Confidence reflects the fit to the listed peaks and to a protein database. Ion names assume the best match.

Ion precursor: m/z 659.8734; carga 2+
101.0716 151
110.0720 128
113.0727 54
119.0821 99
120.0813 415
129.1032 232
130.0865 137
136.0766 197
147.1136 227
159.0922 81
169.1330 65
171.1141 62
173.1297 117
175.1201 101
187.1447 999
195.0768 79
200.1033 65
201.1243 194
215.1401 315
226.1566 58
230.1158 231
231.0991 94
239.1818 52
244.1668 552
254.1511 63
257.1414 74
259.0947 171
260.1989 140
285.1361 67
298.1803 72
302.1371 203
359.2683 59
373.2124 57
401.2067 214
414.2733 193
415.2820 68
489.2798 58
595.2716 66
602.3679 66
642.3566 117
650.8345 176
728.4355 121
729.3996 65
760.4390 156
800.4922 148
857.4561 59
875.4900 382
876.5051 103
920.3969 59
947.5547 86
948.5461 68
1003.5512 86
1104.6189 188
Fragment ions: imm Q at 101.0716, imm F at 120.0813, y1-H2O at 129.1032, y1-NH3 at 130.0865, y1 at 147.1136, internal IG at 171.1141, internal SI-CO at 173.1297, a2 at 187.1447, internal SI at 201.1243, b2 at 215.1401, y2-H2O at 226.1566, internal TQ at 230.1158, y2 at 244.1668, b3-H2O at 298.1803, y4 at 414.2733, y7 at 728.4355, y10 at 1104.6189
Rank 1: TLTQFNSIGLPK (confidence 99%)
Modified residues: none; Precursor error: +2.3 ppm; Explained intensity: 53%; Cleavages seen: 5 of 11; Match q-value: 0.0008; Source protein: Amino-acid acetyltransferase, mitochondrial (ARG2, P40360); Position in protein: 374-385; Neutral mass: 1317.732 Da; Residues the ladder does not order: T1-L2, T3-F5, N6-I8, G9-L10

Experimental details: Sample organism: Saccharomyces cerevisiae. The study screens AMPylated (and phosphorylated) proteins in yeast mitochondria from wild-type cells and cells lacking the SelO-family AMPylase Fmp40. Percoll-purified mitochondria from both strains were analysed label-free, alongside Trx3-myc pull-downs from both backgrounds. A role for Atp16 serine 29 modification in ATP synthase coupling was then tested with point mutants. Conditions of this sample: material: mitochondria; genotype: wild type; method: Orbitrap Exploris 480, DDA positive mode. Peptides were generated by digestion with trypsin. Fragmentation was done with HCD.